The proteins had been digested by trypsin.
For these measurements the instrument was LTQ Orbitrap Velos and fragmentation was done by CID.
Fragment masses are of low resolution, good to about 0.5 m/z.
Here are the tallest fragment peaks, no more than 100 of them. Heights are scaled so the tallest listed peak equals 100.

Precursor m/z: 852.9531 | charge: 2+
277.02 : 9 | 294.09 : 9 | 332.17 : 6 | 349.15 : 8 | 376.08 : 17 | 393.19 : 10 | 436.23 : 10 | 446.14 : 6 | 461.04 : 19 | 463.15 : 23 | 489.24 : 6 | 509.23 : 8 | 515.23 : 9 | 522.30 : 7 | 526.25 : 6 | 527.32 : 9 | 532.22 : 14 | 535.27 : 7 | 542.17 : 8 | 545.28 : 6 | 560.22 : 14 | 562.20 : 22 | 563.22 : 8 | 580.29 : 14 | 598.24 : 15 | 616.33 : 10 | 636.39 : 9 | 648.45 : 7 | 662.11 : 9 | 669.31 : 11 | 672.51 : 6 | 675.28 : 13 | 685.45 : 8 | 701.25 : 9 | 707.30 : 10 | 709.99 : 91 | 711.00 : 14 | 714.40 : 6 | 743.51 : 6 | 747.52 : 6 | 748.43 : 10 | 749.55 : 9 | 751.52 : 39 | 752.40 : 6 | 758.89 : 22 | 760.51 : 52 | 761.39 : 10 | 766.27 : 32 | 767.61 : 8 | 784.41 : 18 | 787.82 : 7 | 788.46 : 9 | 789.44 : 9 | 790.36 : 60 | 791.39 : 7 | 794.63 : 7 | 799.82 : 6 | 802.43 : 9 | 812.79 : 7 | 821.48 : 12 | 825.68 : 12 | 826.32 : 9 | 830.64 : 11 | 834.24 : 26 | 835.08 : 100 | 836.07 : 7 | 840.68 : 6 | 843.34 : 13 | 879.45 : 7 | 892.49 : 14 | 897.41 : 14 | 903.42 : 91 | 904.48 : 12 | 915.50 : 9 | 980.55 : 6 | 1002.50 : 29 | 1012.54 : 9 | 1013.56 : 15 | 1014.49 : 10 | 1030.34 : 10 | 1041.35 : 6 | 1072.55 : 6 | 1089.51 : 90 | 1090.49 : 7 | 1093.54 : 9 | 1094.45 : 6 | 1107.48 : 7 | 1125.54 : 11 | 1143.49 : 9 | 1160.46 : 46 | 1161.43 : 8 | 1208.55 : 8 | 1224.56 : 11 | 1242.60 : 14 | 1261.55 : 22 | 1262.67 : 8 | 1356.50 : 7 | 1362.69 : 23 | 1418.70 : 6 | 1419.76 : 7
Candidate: VATATTASVLDIVNSDK (99%)
Cleavages seen: 11 of 16
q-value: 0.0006
Order not shown by the fragments: V1-A4, S15-K17
Peak assignments:
- 349.15: y3
- 463.15: y4
- 562.20: y5
- 675.28: y6
- 790.36: y7
- 903.42: y8
- 1002.50: y9
- 1089.51: y10
- 1160.46: y11
- 1261.55: y12
- 1362.69: y13
- 616.33: b7
- 802.43: b9
- 915.50: b10
- 1030.34: b11
- 1242.60: b13
- 332.17: y3-NH3
- 446.14: y4-NH3
- 1072.55: y10-NH3
- 598.24: b7-H2O
- 784.41: b9-H2O
- 897.41: b10-H2O
- 1012.54: b11-H2O
- 1125.54: b12-H2O
- 1224.56: b13-H2O
- 1143.49: b12 or y11-NH3
- 563.22: y5+i
- 791.39: y7+i
- 904.48: y8+i
- 1090.49: y10+i
- 1161.43: y11+i
- 1262.67: y12+i